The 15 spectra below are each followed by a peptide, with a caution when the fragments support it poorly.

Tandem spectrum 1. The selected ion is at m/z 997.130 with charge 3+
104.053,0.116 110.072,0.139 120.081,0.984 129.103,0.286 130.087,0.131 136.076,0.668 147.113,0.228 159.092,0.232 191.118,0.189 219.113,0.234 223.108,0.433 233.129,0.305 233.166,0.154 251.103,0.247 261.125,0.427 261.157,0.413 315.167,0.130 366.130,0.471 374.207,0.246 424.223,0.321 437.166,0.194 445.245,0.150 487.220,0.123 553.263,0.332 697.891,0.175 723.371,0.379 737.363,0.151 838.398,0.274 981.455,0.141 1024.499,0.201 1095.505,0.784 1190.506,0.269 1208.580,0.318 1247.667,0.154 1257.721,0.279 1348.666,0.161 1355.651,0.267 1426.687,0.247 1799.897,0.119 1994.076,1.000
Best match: SYDAFESINYPYIAFINE(+14.02)DGIEYNK
Assignment confidence: high
Other possibilities: n/a
Modifications: methylation on E18
Elemental formula: C139H193N29O45
Theoretical neutral mass: 2988.3705 Da
Bond coverage: 15 of 24
Ion assignments:
104.053,0.116 [unassigned] 110.072,0.139 [unassigned] 120.081,0.984 [imm F] 129.103,0.286 [y1-H2O] 130.087,0.131 [y1-NH3] 136.076,0.668 [imm Y] 147.113,0.228 [y1] 159.092,0.232 [unassigned] 191.118,0.189 [AF-CO internal] 219.113,0.234 [AF internal] 223.108,0.433 [a2] 233.129,0.305 [YP-CO internal] 233.166,0.154 [unassigned] 251.103,0.247 [b2] 261.125,0.427 [YP internal] 261.157,0.413 [y2] 315.167,0.130 [SIN internal] 366.130,0.471 [b3] 374.207,0.246 [PYI internal] 424.223,0.321 [y3] 437.166,0.194 [b4] 445.245,0.150 [PYIA internal] 487.220,0.123 [unassigned] 553.263,0.332 [y4] 697.891,0.175 [unassigned] 723.371,0.379 [y6] 737.363,0.151 [unassigned] 838.398,0.274 [y7] 981.455,0.141 [y8] 1024.499,0.201 [unassigned] 1095.505,0.784 [y9] 1190.506,0.269 [b10] 1208.580,0.318 [y10] 1247.667,0.154 [unassigned] 1257.721,0.279 [unassigned] 1348.666,0.161 [unassigned] 1355.651,0.267 [y11] 1426.687,0.247 [y12] 1799.897,0.119 [y15] 1994.076,1.000 [unassigned]

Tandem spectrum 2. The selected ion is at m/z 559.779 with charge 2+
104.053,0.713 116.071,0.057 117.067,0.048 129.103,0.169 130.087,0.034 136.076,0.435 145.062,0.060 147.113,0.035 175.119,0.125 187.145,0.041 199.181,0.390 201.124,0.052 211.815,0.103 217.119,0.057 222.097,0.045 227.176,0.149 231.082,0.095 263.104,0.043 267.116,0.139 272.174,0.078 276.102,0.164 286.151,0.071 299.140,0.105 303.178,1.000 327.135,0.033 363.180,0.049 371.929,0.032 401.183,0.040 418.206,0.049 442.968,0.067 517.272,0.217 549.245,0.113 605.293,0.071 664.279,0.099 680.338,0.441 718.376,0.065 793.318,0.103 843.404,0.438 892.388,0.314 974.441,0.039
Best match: LIVEDGE[+14.0157]C[+71.0371]R
Assignment confidence: very low
Other possibilities: n/a
Ion assignments:
104.053,0.713 [unassigned] 116.071,0.057 [unassigned] 117.067,0.048 [unassigned] 129.103,0.169 [unassigned] 130.087,0.034 [unassigned] 136.076,0.435 [unassigned] 145.062,0.060 [unassigned] 147.113,0.035 [unassigned] 175.119,0.125 [y1] 187.145,0.041 [unassigned] 199.181,0.390 [a2] 201.124,0.052 [unassigned] 211.815,0.103 [unassigned] 217.119,0.057 [unassigned] 222.097,0.045 [unassigned] 227.176,0.149 [b2] 231.082,0.095 [unassigned] 263.104,0.043 [unassigned] 267.116,0.139 [unassigned] 272.174,0.078 [unassigned] 276.102,0.164 [unassigned] 286.151,0.071 [unassigned] 299.140,0.105 [unassigned] 303.178,1.000 [unassigned] 327.135,0.033 [unassigned] 363.180,0.049 [unassigned] 371.929,0.032 [unassigned] 401.183,0.040 [unassigned] 418.206,0.049 [unassigned] 442.968,0.067 [unassigned] 517.272,0.217 [unassigned] 549.245,0.113 [y4] 605.293,0.071 [unassigned] 664.279,0.099 [y5] 680.338,0.441 [unassigned] 718.376,0.065 [unassigned] 793.318,0.103 [y6] 843.404,0.438 [unassigned] 892.388,0.314 [y7] 974.441,0.039 [unassigned]

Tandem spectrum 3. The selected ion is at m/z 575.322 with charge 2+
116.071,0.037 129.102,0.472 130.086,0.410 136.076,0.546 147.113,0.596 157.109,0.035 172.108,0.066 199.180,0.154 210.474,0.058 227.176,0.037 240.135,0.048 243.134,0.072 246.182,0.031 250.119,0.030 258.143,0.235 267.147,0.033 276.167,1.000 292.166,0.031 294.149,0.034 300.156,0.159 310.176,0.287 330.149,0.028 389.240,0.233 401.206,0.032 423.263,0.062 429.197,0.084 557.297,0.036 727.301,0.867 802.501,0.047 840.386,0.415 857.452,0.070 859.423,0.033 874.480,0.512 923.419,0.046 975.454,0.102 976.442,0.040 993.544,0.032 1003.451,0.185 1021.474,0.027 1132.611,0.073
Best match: no confident match

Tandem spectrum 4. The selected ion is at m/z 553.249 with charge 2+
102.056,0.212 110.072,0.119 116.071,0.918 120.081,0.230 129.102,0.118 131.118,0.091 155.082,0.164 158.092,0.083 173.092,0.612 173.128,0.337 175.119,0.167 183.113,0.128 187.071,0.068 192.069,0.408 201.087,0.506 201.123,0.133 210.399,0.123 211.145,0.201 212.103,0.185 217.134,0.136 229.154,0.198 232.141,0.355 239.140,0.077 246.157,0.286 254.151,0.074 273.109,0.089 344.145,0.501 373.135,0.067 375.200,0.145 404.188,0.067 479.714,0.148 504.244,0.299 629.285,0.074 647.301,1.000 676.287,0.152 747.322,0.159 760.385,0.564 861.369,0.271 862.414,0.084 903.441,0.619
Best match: FPNAE(+14.02)EGDGR
Assignment confidence: low
Other possibilities: FPNAEE(+14.02)GDGR (low)
Positional isomers that this scan does not fully resolve.
Ion assignments for the first candidate:
102.056,0.212 [imm E] 110.072,0.119 [unassigned] 116.071,0.918 [unassigned] 120.081,0.230 [imm F] 129.102,0.118 [unassigned] 131.118,0.091 [unassigned] 155.082,0.164 [unassigned] 158.092,0.083 [y1-NH3] 173.092,0.612 [unassigned] 173.128,0.337 [unassigned] 175.119,0.167 [y1] 183.113,0.128 [unassigned] 187.071,0.068 [unassigned] 192.069,0.408 [unassigned] 201.087,0.506 [unassigned] 201.123,0.133 [unassigned] 210.399,0.123 [unassigned] 211.145,0.201 [unassigned] 212.103,0.185 [unassigned] 217.134,0.136 [a2] 229.154,0.198 [unassigned] 232.141,0.355 [y2] 239.140,0.077 [unassigned] 246.157,0.286 [unassigned] 254.151,0.074 [unassigned] 273.109,0.089 [unassigned] 344.145,0.501 [unassigned] 373.135,0.067 [unassigned] 375.200,0.145 [unassigned] 404.188,0.067 [y4] 479.714,0.148 [y9^2] 504.244,0.299 [unassigned] 629.285,0.074 [unassigned] 647.301,1.000 [unassigned] 676.287,0.152 [y6] 747.322,0.159 [y7] 760.385,0.564 [unassigned] 861.369,0.271 [y8] 862.414,0.084 [unassigned] 903.441,0.619 [unassigned]

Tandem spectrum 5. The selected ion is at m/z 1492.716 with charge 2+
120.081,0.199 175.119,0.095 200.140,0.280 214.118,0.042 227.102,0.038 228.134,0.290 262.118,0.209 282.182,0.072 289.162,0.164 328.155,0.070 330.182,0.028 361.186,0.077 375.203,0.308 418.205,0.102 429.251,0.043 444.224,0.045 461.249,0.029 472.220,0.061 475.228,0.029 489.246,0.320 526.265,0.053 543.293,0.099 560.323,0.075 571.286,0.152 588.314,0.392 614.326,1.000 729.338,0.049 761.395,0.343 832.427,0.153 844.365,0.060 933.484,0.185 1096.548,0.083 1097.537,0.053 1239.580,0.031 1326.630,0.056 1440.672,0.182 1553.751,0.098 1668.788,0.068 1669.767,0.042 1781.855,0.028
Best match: NLFNVPETSSNLDINSE(+14.02)YTAFPVENR
Assignment confidence: high
Other possibilities: n/a
Modifications: methylation on E17
Elemental formula: C131H198N34O46
Theoretical neutral mass: 2983.4199 Da
Bond coverage: 16 of 25
Ion assignments:
120.081,0.199 [imm F] 175.119,0.095 [y1] 200.140,0.280 [a2] 214.118,0.042 [NV internal] 227.102,0.038 [PE internal] 228.134,0.290 [b2] 262.118,0.209 [FN internal] 282.182,0.072 [unassigned] 289.162,0.164 [y2] 328.155,0.070 [unassigned] 330.182,0.028 [unassigned] 361.186,0.077 [FNV internal] 375.203,0.308 [b3] 418.205,0.102 [y3] 429.251,0.043 [unassigned] 444.224,0.045 [unassigned] 461.249,0.029 [a4] 472.220,0.061 [b4-NH3] 475.228,0.029 [unassigned] 489.246,0.320 [b4] 526.265,0.053 [unassigned] 543.293,0.099 [unassigned] 560.323,0.075 [a5] 571.286,0.152 [b5-NH3] 588.314,0.392 [b5] 614.326,1.000 [y5] 729.338,0.049 [unassigned] 761.395,0.343 [y6] 832.427,0.153 [y7] 844.365,0.060 [unassigned] 933.484,0.185 [y8] 1096.548,0.083 [y9] 1097.537,0.053 [unassigned] 1239.580,0.031 [unassigned] 1326.630,0.056 [y11] 1440.672,0.182 [y12] 1553.751,0.098 [y13] 1668.788,0.068 [y14] 1669.767,0.042 [unassigned] 1781.855,0.028 [unassigned]

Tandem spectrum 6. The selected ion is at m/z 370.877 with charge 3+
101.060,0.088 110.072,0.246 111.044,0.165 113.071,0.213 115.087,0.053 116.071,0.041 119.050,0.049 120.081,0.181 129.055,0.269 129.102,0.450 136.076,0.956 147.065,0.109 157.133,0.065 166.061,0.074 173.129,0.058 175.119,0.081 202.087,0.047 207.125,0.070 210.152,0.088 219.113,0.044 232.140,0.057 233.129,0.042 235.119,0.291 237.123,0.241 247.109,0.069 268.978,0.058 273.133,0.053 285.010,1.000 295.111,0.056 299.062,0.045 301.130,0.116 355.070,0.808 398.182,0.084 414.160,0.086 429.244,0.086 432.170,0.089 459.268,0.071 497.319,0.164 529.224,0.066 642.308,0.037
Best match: LAASLEE(+14.02)HVK
Assignment confidence: very low
Other possibilities: LAASLE(+14.02)EHVK (very low)
Positional isomers that this scan does not fully resolve.
Ion assignments for the first candidate:
101.060,0.088 [unassigned] 110.072,0.246 [imm H] 111.044,0.165 [unassigned] 113.071,0.213 [unassigned] 115.087,0.053 [unassigned] 116.071,0.041 [unassigned] 119.050,0.049 [unassigned] 120.081,0.181 [unassigned] 129.055,0.269 [unassigned] 129.102,0.450 [y1-H2O] 136.076,0.956 [unassigned] 147.065,0.109 [unassigned] 157.133,0.065 [a2] 166.061,0.074 [unassigned] 173.129,0.058 [unassigned] 175.119,0.081 [unassigned] 202.087,0.047 [unassigned] 207.125,0.070 [unassigned] 210.152,0.088 [unassigned] 219.113,0.044 [unassigned] 232.140,0.057 [unassigned] 233.129,0.042 [unassigned] 235.119,0.291 [unassigned] 237.123,0.241 [unassigned] 247.109,0.069 [unassigned] 268.978,0.058 [unassigned] 273.133,0.053 [unassigned] 285.010,1.000 [unassigned] 295.111,0.056 [unassigned] 299.062,0.045 [unassigned] 301.130,0.116 [unassigned] 355.070,0.808 [unassigned] 398.182,0.084 [unassigned] 414.160,0.086 [unassigned] 429.244,0.086 [unassigned] 432.170,0.089 [unassigned] 459.268,0.071 [unassigned] 497.319,0.164 [unassigned] 529.224,0.066 [unassigned] 642.308,0.037 [unassigned]

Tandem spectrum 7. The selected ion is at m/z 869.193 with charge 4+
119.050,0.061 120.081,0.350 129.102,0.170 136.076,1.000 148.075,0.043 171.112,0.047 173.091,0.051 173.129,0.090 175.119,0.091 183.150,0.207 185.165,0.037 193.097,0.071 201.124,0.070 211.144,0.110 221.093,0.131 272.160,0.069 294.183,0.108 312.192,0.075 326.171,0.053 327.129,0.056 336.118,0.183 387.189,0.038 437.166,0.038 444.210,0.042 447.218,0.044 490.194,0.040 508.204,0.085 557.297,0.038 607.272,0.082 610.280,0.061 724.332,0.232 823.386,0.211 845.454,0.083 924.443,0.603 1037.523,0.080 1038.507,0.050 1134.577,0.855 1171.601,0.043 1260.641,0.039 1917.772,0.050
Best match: YGDTAVLSTATASKEPKPLDFFPLTVNYE(+14.02)ER
Assignment confidence: very low
Other possibilities: YGDTAVLSTATASKEPKPLDFFPLTVNYEE(+14.02)R (very low)
Positional isomers that this scan does not fully resolve.
Ion assignments for the first candidate:
119.050,0.061 [unassigned] 120.081,0.350 [imm F] 129.102,0.170 [unassigned] 136.076,1.000 [imm Y] 148.075,0.043 [unassigned] 171.112,0.047 [AV internal] 173.091,0.051 [TA internal] 173.129,0.090 [LS-CO internal] 175.119,0.091 [y1] 183.150,0.207 [PL-CO internal] 185.165,0.037 [unassigned] 193.097,0.071 [a2] 201.124,0.070 [LS internal] 211.144,0.110 [PL internal] 221.093,0.131 [b2] 272.160,0.069 [TAV internal] 294.183,0.108 [PLT-H2O internal] 312.192,0.075 [PLT internal] 326.171,0.053 [PLD internal] 327.129,0.056 [unassigned] 336.118,0.183 [b3] 387.189,0.038 [DTAV internal] 437.166,0.038 [b4] 444.210,0.042 [unassigned] 447.218,0.044 [y3] 490.194,0.040 [b5-H2O] 508.204,0.085 [b5] 557.297,0.038 [unassigned] 607.272,0.082 [b6] 610.280,0.061 [y4] 724.332,0.232 [y5] 823.386,0.211 [y6] 845.454,0.083 [unassigned] 924.443,0.603 [y7] 1037.523,0.080 [y8] 1038.507,0.050 [unassigned] 1134.577,0.855 [y9] 1171.601,0.043 [unassigned] 1260.641,0.039 [unassigned] 1917.772,0.050 [unassigned]

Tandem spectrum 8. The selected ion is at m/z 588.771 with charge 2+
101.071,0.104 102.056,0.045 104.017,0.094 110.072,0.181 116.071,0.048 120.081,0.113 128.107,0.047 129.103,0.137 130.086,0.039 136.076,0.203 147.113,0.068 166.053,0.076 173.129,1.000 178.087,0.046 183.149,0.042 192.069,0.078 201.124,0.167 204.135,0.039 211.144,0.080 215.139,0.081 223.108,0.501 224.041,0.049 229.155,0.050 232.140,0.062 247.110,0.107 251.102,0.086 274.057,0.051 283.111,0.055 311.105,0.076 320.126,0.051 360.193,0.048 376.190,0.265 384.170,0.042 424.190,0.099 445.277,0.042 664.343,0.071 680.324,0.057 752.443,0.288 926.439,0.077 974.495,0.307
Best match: SYSLENVHPM
Assignment confidence: low
Other possibilities: n/a
Ion assignments:
101.071,0.104 [unassigned] 102.056,0.045 [imm E] 104.017,0.094 [unassigned] 110.072,0.181 [imm H] 116.071,0.048 [unassigned] 120.081,0.113 [unassigned] 128.107,0.047 [unassigned] 129.103,0.137 [unassigned] 130.086,0.039 [unassigned] 136.076,0.203 [imm Y] 147.113,0.068 [unassigned] 166.053,0.076 [unassigned] 173.129,1.000 [unassigned] 178.087,0.046 [unassigned] 183.149,0.042 [unassigned] 192.069,0.078 [unassigned] 201.124,0.167 [unassigned] 204.135,0.039 [unassigned] 211.144,0.080 [unassigned] 215.139,0.081 [unassigned] 223.108,0.501 [a2] 224.041,0.049 [unassigned] 229.155,0.050 [unassigned] 232.140,0.062 [unassigned] 247.110,0.107 [y2] 251.102,0.086 [b2] 274.057,0.051 [unassigned] 283.111,0.055 [unassigned] 311.105,0.076 [unassigned] 320.126,0.051 [b3-H2O] 360.193,0.048 [unassigned] 376.190,0.265 [unassigned] 384.170,0.042 [y3] 424.190,0.099 [unassigned] 445.277,0.042 [unassigned] 664.343,0.071 [unassigned] 680.324,0.057 [unassigned] 752.443,0.288 [unassigned] 926.439,0.077 [y8] 974.495,0.307 [unassigned]

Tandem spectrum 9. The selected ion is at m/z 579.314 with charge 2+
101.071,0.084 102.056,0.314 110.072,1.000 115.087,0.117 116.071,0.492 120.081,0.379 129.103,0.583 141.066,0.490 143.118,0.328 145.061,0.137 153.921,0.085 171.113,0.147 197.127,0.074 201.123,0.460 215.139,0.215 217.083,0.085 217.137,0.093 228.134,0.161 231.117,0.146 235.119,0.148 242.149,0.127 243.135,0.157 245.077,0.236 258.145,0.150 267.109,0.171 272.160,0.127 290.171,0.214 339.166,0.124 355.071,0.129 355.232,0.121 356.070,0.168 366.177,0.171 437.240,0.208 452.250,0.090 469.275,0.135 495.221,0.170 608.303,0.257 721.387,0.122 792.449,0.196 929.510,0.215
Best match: DLHELIFE(+14.02)K
Assignment confidence: high
Other possibilities: n/a
Modifications: methylation on E8
Elemental formula: C54H84N12O16
Theoretical neutral mass: 1156.6128 Da
Bond coverage: 6 of 8
Ion assignments:
101.071,0.084 [unassigned] 102.056,0.314 [imm E] 110.072,1.000 [imm H] 115.087,0.117 [unassigned] 116.071,0.492 [unassigned] 120.081,0.379 [imm F] 129.103,0.583 [y1-H2O] 141.066,0.490 [unassigned] 143.118,0.328 [unassigned] 145.061,0.137 [unassigned] 153.921,0.085 [unassigned] 171.113,0.147 [unassigned] 197.127,0.074 [unassigned] 201.123,0.460 [a2] 215.139,0.215 [unassigned] 217.083,0.085 [unassigned] 217.137,0.093 [unassigned] 228.134,0.161 [unassigned] 231.117,0.146 [unassigned] 235.119,0.148 [unassigned] 242.149,0.127 [unassigned] 243.135,0.157 [unassigned] 245.077,0.236 [unassigned] 258.145,0.150 [unassigned] 267.109,0.171 [unassigned] 272.160,0.127 [y2-H2O] 290.171,0.214 [y2] 339.166,0.124 [unassigned] 355.071,0.129 [unassigned] 355.232,0.121 [unassigned] 356.070,0.168 [unassigned] 366.177,0.171 [b3] 437.240,0.208 [y3] 452.250,0.090 [unassigned] 469.275,0.135 [unassigned] 495.221,0.170 [b4] 608.303,0.257 [b5] 721.387,0.122 [b6] 792.449,0.196 [y6] 929.510,0.215 [y7]

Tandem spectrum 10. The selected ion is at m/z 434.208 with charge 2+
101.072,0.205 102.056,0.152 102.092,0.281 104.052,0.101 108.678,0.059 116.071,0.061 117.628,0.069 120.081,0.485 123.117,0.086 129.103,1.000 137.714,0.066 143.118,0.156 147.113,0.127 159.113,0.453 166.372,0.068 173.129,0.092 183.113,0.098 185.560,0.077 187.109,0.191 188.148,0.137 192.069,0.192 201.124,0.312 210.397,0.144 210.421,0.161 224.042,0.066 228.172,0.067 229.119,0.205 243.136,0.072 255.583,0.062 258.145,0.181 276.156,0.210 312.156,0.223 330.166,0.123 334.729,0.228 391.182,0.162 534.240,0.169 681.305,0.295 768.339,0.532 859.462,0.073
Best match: VSFE(+14.02)DEK
Assignment confidence: high
Other possibilities: n/a
Modifications: methylation on E4
Elemental formula: C38H58N8O15
Theoretical neutral mass: 866.4022 Da
Bond coverage: 6 of 6
Ion assignments:
101.072,0.205 [unassigned] 102.056,0.152 [imm E] 102.092,0.281 [unassigned] 104.052,0.101 [unassigned] 108.678,0.059 [unassigned] 116.071,0.061 [unassigned] 117.628,0.069 [unassigned] 120.081,0.485 [imm F] 123.117,0.086 [unassigned] 129.103,1.000 [y1-H2O] 137.714,0.066 [unassigned] 143.118,0.156 [unassigned] 147.113,0.127 [y1] 159.113,0.453 [a2] 166.372,0.068 [unassigned] 173.129,0.092 [unassigned] 183.113,0.098 [unassigned] 185.560,0.077 [unassigned] 187.109,0.191 [b2] 188.148,0.137 [unassigned] 192.069,0.192 [unassigned] 201.124,0.312 [unassigned] 210.397,0.144 [unassigned] 210.421,0.161 [unassigned] 224.042,0.066 [unassigned] 228.172,0.067 [unassigned] 229.119,0.205 [unassigned] 243.136,0.072 [unassigned] 255.583,0.062 [unassigned] 258.145,0.181 [y2-H2O] 276.156,0.210 [y2] 312.156,0.223 [unassigned] 330.166,0.123 [unassigned] 334.729,0.228 [unassigned] 391.182,0.162 [y3] 534.240,0.169 [y4] 681.305,0.295 [y5] 768.339,0.532 [y6] 859.462,0.073 [unassigned]

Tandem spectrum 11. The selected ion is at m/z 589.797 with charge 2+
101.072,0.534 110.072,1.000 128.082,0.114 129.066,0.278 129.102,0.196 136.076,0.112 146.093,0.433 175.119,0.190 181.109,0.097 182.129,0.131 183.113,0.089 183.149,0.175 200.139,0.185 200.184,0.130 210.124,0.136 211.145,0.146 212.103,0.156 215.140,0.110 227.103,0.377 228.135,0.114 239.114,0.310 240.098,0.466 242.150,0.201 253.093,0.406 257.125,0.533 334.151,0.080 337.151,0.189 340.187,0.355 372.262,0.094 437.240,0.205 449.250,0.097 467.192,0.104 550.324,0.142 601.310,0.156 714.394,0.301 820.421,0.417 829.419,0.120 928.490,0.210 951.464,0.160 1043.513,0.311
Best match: QVMPYE(+14.02)ELR
Assignment confidence: very low
Other possibilities: QVMPYEE(+14.02)LR (very low)
Positional isomers that this scan does not fully resolve.
Ion assignments for the first candidate:
101.072,0.534 [a1] 110.072,1.000 [unassigned] 128.082,0.114 [unassigned] 129.066,0.278 [unassigned] 129.102,0.196 [unassigned] 136.076,0.112 [imm Y] 146.093,0.433 [unassigned] 175.119,0.190 [y1] 181.109,0.097 [unassigned] 182.129,0.131 [unassigned] 183.113,0.089 [unassigned] 183.149,0.175 [unassigned] 200.139,0.185 [a2] 200.184,0.130 [unassigned] 210.124,0.136 [b2-H2O] 211.145,0.146 [unassigned] 212.103,0.156 [unassigned] 215.140,0.110 [unassigned] 227.103,0.377 [unassigned] 228.135,0.114 [b2] 239.114,0.310 [unassigned] 240.098,0.466 [unassigned] 242.150,0.201 [unassigned] 253.093,0.406 [unassigned] 257.125,0.533 [unassigned] 334.151,0.080 [unassigned] 337.151,0.189 [unassigned] 340.187,0.355 [unassigned] 372.262,0.094 [unassigned] 437.240,0.205 [unassigned] 449.250,0.097 [unassigned] 467.192,0.104 [unassigned] 550.324,0.142 [unassigned] 601.310,0.156 [unassigned] 714.394,0.301 [unassigned] 820.421,0.417 [y6] 829.419,0.120 [unassigned] 928.490,0.210 [unassigned] 951.464,0.160 [y7] 1043.513,0.311 [unassigned]

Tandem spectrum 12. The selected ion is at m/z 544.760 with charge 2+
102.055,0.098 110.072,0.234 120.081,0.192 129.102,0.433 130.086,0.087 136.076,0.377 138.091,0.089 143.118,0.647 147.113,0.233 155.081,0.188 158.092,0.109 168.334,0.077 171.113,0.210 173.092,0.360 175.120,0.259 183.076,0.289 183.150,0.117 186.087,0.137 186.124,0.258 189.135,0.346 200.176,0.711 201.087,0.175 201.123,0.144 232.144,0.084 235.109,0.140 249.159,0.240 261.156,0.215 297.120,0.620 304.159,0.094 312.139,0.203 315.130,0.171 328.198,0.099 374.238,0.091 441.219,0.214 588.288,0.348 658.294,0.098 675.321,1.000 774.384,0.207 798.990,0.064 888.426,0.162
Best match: EANVSFHD(+14.02)R
Assignment confidence: high
Other possibilities: n/a
Modifications: methylation on D8
Elemental formula: C46H69N15O16
Theoretical neutral mass: 1087.5047 Da
Bond coverage: 7 of 8
Ion assignments:
102.055,0.098 [a1] 110.072,0.234 [imm H] 120.081,0.192 [imm F] 129.102,0.433 [unassigned] 130.086,0.087 [unassigned] 136.076,0.377 [unassigned] 138.091,0.089 [unassigned] 143.118,0.647 [unassigned] 147.113,0.233 [unassigned] 155.081,0.188 [unassigned] 158.092,0.109 [y1-NH3] 168.334,0.077 [unassigned] 171.113,0.210 [unassigned] 173.092,0.360 [a2] 175.120,0.259 [y1] 183.076,0.289 [b2-H2O] 183.150,0.117 [unassigned] 186.087,0.137 [AN internal] 186.124,0.258 [unassigned] 189.135,0.346 [unassigned] 200.176,0.711 [unassigned] 201.087,0.175 [b2] 201.123,0.144 [unassigned] 232.144,0.084 [unassigned] 235.109,0.140 [SF internal] 249.159,0.240 [unassigned] 261.156,0.215 [unassigned] 297.120,0.620 [b3-H2O] 304.159,0.094 [y2] 312.139,0.203 [unassigned] 315.130,0.171 [b3] 328.198,0.099 [unassigned] 374.238,0.091 [unassigned] 441.219,0.214 [y3] 588.288,0.348 [y4] 658.294,0.098 [y5-NH3] 675.321,1.000 [y5] 774.384,0.207 [y6] 798.990,0.064 [unassigned] 888.426,0.162 [y7]

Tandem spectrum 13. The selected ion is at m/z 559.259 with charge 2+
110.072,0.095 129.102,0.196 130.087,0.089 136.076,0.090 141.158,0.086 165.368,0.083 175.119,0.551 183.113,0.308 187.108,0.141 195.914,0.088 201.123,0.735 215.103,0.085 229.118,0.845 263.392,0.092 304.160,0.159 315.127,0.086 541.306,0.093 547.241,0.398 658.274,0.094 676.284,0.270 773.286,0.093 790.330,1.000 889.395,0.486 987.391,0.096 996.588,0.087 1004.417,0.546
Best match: LDVNENEER
Assignment confidence: very high
Other possibilities: n/a
Modifications: none
Elemental formula: C44H72N14O20
Theoretical neutral mass: 1116.5047 Da
Bond coverage: 7 of 8
Peptide ends: one end was not made by the enzyme
Ion assignments:
110.072,0.095 [unassigned] 129.102,0.196 [unassigned] 130.087,0.089 [unassigned] 136.076,0.090 [unassigned] 141.158,0.086 [unassigned] 165.368,0.083 [unassigned] 175.119,0.551 [y1] 183.113,0.308 [unassigned] 187.108,0.141 [DV-CO internal] 195.914,0.088 [unassigned] 201.123,0.735 [a2] 215.103,0.085 [DV internal] 229.118,0.845 [b2] 263.392,0.092 [unassigned] 304.160,0.159 [y2] 315.127,0.086 [unassigned] 541.306,0.093 [unassigned] 547.241,0.398 [y4] 658.274,0.094 [y5-H2O] 676.284,0.270 [y5] 773.286,0.093 [unassigned] 790.330,1.000 [y6] 889.395,0.486 [y7] 987.391,0.096 [y8-NH3] 996.588,0.087 [unassigned] 1004.417,0.546 [y8]

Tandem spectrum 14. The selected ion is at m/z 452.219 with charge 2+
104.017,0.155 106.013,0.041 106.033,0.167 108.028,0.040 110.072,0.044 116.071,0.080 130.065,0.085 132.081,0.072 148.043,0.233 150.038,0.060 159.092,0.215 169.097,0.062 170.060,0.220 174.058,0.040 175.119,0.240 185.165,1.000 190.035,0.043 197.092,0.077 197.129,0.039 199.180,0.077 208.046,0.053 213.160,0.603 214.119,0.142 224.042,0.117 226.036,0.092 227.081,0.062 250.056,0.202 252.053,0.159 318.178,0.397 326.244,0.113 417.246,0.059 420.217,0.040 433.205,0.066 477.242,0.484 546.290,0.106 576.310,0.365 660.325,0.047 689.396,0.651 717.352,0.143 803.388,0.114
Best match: no reliable match

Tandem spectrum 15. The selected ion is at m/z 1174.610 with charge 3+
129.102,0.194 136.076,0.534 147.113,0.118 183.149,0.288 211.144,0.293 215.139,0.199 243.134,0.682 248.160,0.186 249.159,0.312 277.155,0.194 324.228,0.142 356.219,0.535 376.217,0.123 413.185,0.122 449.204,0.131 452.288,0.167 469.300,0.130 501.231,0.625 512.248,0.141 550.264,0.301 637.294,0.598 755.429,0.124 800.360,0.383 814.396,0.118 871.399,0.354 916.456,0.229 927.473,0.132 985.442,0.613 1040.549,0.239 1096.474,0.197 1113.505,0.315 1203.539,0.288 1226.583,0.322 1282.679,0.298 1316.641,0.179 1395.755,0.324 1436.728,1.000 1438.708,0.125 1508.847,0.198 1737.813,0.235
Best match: LEIIN[+0.9840]GLKEDGVLIYIGDEPLLQNAYSC[+71.0371]QTK
Assignment confidence: moderate
Other possibilities: n/a
Ion assignments:
129.102,0.194 [y1-H2O] 136.076,0.534 [imm Y] 147.113,0.118 [y1] 183.149,0.288 [PL-CO internal] 211.144,0.293 [PL internal] 215.139,0.199 [a2] 243.134,0.682 [b2] 248.160,0.186 [y2] 249.159,0.312 [IY-CO internal] 277.155,0.194 [IY internal] 324.228,0.142 [PLL internal] 356.219,0.535 [b3] 376.217,0.123 [y3] 413.185,0.122 [unassigned] 449.204,0.131 [YIGD internal] 452.288,0.167 [PLLQ internal] 469.300,0.130 [b4] 501.231,0.625 [unassigned] 512.248,0.141 [unassigned] 550.264,0.301 [y4] 637.294,0.598 [y5] 755.429,0.124 [unassigned] 800.360,0.383 [y6] 814.396,0.118 [unassigned] 871.399,0.354 [y7] 916.456,0.229 [unassigned] 927.473,0.132 [unassigned] 985.442,0.613 [y8] 1040.549,0.239 [unassigned] 1096.474,0.197 [y9-NH3] 1113.505,0.315 [y9] 1203.539,0.288 [unassigned] 1226.583,0.322 [y10] 1282.679,0.298 [b12] 1316.641,0.179 [unassigned] 1395.755,0.324 [b13] 1436.728,1.000 [y12] 1438.708,0.125 [unassigned] 1508.847,0.198 [b14] 1737.813,0.235 [y15]

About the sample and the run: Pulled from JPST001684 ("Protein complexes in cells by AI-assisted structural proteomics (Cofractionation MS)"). The sample is from Bacillus subtilis subsp. subtilis str. 168. Proteins were cut into peptides with trypsin. MS used: Q Exactive.